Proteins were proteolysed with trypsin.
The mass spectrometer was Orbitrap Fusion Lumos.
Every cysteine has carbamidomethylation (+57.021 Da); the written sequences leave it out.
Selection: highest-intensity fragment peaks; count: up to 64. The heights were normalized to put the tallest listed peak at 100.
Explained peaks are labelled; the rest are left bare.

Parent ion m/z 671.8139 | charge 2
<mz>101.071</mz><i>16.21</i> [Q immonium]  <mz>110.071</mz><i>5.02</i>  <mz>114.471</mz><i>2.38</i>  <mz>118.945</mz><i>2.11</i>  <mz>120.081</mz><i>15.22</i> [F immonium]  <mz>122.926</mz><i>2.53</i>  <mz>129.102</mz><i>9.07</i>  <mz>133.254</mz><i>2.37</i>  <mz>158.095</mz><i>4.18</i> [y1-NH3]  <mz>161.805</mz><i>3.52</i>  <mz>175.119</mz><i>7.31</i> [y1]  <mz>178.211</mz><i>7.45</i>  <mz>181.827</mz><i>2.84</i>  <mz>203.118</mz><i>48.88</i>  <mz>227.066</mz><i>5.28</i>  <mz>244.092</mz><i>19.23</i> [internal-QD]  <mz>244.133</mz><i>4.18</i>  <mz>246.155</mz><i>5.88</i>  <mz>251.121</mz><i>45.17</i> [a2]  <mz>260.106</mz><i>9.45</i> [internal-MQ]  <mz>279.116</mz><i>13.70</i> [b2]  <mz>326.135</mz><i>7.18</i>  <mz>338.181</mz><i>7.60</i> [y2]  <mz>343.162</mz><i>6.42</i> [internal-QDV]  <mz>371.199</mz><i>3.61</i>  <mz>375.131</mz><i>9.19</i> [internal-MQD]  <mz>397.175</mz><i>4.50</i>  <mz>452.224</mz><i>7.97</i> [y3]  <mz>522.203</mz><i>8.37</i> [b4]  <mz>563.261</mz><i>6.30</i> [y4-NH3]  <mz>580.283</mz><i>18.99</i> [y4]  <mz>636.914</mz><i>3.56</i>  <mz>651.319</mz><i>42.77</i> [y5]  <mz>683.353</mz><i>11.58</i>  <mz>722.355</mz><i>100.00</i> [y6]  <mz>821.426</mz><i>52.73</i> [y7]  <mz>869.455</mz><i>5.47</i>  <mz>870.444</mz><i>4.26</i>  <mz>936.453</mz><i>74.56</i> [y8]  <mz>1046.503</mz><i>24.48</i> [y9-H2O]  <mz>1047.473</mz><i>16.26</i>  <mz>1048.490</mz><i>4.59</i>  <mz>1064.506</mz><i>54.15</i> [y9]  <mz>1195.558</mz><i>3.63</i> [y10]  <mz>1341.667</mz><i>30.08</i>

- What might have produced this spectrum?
  FMQDVAAQNYR
ID confidence: 0.99

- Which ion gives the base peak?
  The m/z 722.355 peak is y6, meaning the last 6 residues (AAQNYR), charge 1+.

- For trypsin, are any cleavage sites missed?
  No.

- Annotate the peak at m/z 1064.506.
  m/z 1064.506 is identified as y9, representing the last 9 residues (QDVAAQNYR), charge 1+.